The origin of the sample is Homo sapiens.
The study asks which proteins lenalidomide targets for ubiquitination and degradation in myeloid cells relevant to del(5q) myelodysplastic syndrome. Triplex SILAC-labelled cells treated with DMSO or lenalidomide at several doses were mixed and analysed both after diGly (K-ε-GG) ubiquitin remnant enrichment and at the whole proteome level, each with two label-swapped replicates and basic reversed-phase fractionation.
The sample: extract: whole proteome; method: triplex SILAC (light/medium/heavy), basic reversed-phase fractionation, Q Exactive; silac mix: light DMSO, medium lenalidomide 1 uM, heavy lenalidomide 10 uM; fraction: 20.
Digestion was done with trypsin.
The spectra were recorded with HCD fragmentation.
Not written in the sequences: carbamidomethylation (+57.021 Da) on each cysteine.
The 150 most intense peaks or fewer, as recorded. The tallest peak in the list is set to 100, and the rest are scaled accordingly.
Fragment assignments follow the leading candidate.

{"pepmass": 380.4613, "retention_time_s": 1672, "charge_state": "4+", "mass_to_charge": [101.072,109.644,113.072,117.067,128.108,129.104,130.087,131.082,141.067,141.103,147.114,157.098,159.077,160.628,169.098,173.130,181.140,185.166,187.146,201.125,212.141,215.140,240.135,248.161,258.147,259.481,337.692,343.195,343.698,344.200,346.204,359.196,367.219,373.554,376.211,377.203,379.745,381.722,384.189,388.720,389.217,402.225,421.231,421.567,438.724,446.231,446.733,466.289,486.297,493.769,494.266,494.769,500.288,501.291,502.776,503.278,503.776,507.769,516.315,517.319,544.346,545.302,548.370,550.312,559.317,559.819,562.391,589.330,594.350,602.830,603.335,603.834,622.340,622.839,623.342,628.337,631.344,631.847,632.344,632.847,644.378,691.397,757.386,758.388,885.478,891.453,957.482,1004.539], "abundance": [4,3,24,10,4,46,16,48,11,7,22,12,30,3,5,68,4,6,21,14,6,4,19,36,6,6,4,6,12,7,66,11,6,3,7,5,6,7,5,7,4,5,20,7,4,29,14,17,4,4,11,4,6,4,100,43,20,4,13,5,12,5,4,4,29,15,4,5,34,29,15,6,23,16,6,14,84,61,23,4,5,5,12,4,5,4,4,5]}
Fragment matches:
  147.114 y1
  248.161 y2
  377.203 y3
  388.720 y6++
  259.481 y6+++
  891.453 y7
  446.231 y7++
  1004.539 y8
  502.776 y8++
  559.317 y9++
  602.830 y10++
  402.225 y10+++
  631.344 y11++
  421.231 y11+++
  159.077 b2
  258.147 b3
  129.104 y1-H2O
  130.087 y1-NH3
  359.196 y3-H2O
  493.769 y8-H2O++
  494.266 y8-NH3++
  550.312 y9-H2O++
  622.340 y11-H2O++
  141.067 b2-H2O
  240.135 b3-H2O
  384.189 b5-H2O
  131.082 a2
  157.098 internal VG
  173.130 internal TV-CO
  201.125 internal TV
  421.567 y11+++ iso1
  446.733 y7++ iso1
  494.769 y8-NH3++ iso1
  503.278 y8++ iso1
  503.776 y8++ iso2
  559.819 y9++ iso1
  603.335 y10++ iso1
  603.834 y10++ iso2
  622.839 y11-H2O++ iso1
  623.342 y11-H2O++ iso2
  631.847 y11++ iso1
  632.344 y11++ iso2
  632.847 y11++ iso3
Peptide matches:
#1 GTVGSILDRKDETK - near certain
Precursor error: +7.3 ppm
Order not shown by the fragments: G1-T2, R9-D11